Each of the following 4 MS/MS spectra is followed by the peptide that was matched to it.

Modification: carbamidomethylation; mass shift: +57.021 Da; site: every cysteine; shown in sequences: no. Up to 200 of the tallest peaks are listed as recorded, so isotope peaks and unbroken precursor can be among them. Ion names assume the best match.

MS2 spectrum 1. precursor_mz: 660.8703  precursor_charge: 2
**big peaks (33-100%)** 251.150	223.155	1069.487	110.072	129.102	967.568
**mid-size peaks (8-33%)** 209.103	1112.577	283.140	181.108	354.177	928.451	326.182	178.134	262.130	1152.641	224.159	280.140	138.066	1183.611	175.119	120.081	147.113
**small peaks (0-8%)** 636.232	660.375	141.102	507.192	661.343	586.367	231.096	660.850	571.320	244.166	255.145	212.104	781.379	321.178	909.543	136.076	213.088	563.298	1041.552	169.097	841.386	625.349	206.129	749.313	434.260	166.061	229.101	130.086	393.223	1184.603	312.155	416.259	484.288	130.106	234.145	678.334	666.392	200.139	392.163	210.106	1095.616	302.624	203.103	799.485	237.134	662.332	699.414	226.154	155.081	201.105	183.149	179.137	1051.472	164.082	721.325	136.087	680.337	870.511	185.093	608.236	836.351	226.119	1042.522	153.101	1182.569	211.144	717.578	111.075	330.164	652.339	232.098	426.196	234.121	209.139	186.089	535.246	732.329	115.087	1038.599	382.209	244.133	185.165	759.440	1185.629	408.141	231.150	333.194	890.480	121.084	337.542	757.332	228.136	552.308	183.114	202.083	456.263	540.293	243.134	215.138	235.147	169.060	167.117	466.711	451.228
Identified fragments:
| m/z | ion |
|---|---|
| 141.102 | a2 |
| 169.097 | b2 |
| 175.119 | y1 |
| 226.119 | b3 |
| 255.145 | a4 |
| 283.140 | b4 |
| 326.182 | a5 |
| 354.177 | b5 |
| 416.259 | y4 |
| 451.228 | b6 |
| 484.288 | y10^2 |
| 586.367 | y6 |
| 625.349 | y14^2 |
| 799.485 | y8 |
| 870.511 | y9 |
| 967.568 | y10 |
| 1038.599 | y11 |
| 1095.616 | y12 |
| 1152.641 | y13 |
Likeliest peptide: APGGAPANVAVGIAR [strong]
Error: -3.7 ppm; Explained intensity: 16%; Source protein: fructokinase (LOC100831015, I1GZH8); Species: Brachypodium distachyon; Stretches of unproven order: N8-V9, A10-V11, G12-A14

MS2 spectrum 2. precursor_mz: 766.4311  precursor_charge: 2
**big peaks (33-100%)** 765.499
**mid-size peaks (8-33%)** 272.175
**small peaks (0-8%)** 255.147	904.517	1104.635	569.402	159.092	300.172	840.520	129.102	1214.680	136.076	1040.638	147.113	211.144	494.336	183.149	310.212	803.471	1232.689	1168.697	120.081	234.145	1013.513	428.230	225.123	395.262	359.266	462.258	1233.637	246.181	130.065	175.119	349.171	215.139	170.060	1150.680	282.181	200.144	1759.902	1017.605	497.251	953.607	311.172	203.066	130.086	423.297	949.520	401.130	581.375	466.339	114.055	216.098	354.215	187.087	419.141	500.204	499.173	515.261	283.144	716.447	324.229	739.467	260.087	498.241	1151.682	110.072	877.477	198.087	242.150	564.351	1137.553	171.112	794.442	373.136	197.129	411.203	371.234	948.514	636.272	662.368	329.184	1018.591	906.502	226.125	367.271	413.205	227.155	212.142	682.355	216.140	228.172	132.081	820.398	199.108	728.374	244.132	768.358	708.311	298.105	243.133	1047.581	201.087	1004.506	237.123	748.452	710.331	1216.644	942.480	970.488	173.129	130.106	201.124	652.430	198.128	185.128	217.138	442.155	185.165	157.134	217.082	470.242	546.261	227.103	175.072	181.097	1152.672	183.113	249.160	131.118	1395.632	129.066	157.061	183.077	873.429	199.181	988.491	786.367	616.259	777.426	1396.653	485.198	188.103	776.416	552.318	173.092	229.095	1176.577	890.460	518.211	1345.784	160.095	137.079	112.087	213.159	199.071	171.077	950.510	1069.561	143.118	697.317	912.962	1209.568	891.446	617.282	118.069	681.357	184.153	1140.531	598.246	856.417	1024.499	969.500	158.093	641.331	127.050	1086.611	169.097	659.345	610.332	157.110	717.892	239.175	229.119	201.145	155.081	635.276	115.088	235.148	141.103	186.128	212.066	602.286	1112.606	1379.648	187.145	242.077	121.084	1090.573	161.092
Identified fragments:
| m/z | ion |
|---|---|
| 129.102 | y1-H2O |
| 130.086 | y1-NH3 |
| 130.106 | y1-H2O iso1 |
| 147.113 | y1 |
| 159.092 | imm. W |
| 160.095 | imm. W iso1 |
| 228.172 | y2-H2O |
| 246.181 | y2 |
| 272.175 | a2 |
| 300.172 | b2 |
| 311.172 | LQS-H2O internal |
| 324.229 | PIL internal |
| 329.184 | LQS internal |
| 359.266 | y3 |
| 411.203 | b3-NH3 |
| 423.297 | PILV internal |
| 428.230 | b3 |
| 497.251 | b4-H2O |
| 498.241 | b4-NH3 |
| 515.261 | b4 |
| 569.402 | y5 |
| 610.332 | b5-H2O |
| 739.467 | y7-CH4SO |
| 803.471 | y7 |
| 840.520 | y8-CH4SO |
| 904.517 | y8 |
| 953.607 | y9-CH4SO |
| 1017.605 | y9 |
| 1040.638 | y10-CH4SO |
| 1104.635 | y10 |
| 1168.697 | y11-CH4SO |
| 1214.680 | y11-H2O |
| 1232.689 | y11 |
| 1345.784 | y12 |
Likeliest peptide: WLQSITSM[+15.9949]PILVK [very strong]
Error: -0.2 ppm; Explained intensity: 23%; Source protein: (S)-2-hydroxy-acid oxidase (LOC100842068, I1GMI4); Species: Brachypodium distachyon; Stretches of unproven order: S7-M8, P9-I10

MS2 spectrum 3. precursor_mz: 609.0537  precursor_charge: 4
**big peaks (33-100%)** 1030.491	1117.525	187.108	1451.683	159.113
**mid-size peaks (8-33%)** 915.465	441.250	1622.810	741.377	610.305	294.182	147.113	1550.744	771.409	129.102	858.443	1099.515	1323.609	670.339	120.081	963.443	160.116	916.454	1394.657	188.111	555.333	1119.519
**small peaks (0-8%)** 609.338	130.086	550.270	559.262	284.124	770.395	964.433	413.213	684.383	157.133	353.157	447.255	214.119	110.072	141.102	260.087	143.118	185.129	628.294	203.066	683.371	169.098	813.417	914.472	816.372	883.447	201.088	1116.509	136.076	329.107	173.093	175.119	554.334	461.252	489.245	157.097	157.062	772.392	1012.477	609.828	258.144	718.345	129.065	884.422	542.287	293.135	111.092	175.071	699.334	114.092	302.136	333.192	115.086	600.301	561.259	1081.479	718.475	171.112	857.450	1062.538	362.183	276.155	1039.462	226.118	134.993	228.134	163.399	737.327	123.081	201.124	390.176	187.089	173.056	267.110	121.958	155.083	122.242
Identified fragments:
| m/z | ion |
|---|---|
| 110.072 | imm. H |
| 120.081 | imm. F |
| 129.102 | y1-H2O |
| 130.086 | y1-NH3 |
| 147.113 | y1 |
| 157.133 | a2 |
| 185.129 | b2 |
| 214.119 | AAA internal |
| 228.134 | VGA internal |
| 258.144 | y2-H2O |
| 276.155 | y2 |
| 413.213 | y3 |
| 542.287 | b5 |
| 550.270 | y4 |
| 670.339 | b7 |
| 741.377 | b8 |
| 816.372 | y6 |
| 883.447 | b10 |
| 963.443 | y7 |
| 1323.609 | y11 |
| 1394.657 | y12 |
| 1451.683 | y13 |
| 1550.744 | y14 |
Likeliest peptide: IAEEVGAAAAVGAGGFVFHEHHEK [very strong]
Error: -0.7 ppm; Explained intensity: 25%; Source protein: Abscisic stress ripening (LOC100844019, I1IN83); Species: Brachypodium distachyon; Stretches of unproven order: I1-A2, E3-V5, G6-A7, G14-V17, H19-E20

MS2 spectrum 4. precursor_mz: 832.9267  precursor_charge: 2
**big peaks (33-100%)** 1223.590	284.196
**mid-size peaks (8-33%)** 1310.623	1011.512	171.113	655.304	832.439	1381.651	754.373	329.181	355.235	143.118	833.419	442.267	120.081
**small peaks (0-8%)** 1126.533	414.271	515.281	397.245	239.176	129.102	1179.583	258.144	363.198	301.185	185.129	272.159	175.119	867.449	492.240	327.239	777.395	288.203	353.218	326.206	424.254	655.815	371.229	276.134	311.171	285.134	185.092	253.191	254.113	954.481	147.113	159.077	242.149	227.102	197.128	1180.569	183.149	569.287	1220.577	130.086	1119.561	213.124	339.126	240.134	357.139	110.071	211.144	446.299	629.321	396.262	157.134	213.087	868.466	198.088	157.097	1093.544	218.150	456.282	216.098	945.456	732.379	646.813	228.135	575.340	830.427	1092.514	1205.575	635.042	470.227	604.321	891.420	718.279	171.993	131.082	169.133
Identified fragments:
| m/z | ion |
|---|---|
| 131.082 | AS-CO internal |
| 143.118 | a2 |
| 157.097 | SP-CO internal |
| 157.134 | LA-CO internal |
| 159.077 | AS internal |
| 171.113 | b2 |
| 175.119 | y1 |
| 185.092 | SP internal |
| 185.129 | LA internal |
| 213.087 | PD internal |
| 240.134 | GSI-H2O internal |
| 258.144 | GSI internal |
| 272.159 | LAS internal |
| 284.196 | b3 |
| 327.239 | a4 |
| 355.235 | b4 |
| 357.139 | SPDG internal |
| 363.198 | y3 |
| 414.271 | a5 |
| 424.254 | b5-H2O |
| 442.267 | b5 |
| 470.227 | PDGSI internal |
| 492.240 | y4 |
| 646.813 | y12-H2O^2 |
| 655.304 | y5 |
| 655.815 | y12^2 |
| 754.373 | y6 |
| 867.449 | y7 |
| 954.481 | y8 |
| 1011.512 | y9 |
| 1126.533 | y10 |
| 1205.575 | y11-H2O |
| 1223.590 | y11 |
| 1310.623 | y12 |
| 1381.651 | y13 |
Likeliest peptide: GLLASPDGSIVYETSR [very strong]
Error: -1.7 ppm; Explained intensity: 68%; Source protein: Porphobilinogen deaminase, chloroplastic (LOC100836032, I1HXN5); Species: Brachypodium distachyon; Stretches of unproven order: G1-L2, T14-S15

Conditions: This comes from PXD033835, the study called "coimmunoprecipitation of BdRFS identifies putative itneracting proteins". Sample from Brachypodium distachyon. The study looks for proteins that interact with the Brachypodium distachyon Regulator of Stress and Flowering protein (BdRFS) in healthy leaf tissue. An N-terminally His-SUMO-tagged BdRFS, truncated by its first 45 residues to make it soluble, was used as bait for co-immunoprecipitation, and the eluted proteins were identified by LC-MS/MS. Digest: trypsin. Spectra were acquired on Q Exactive HF. Where isotope peaks gave a fragment's charge, it was converted to its singly charged m/z.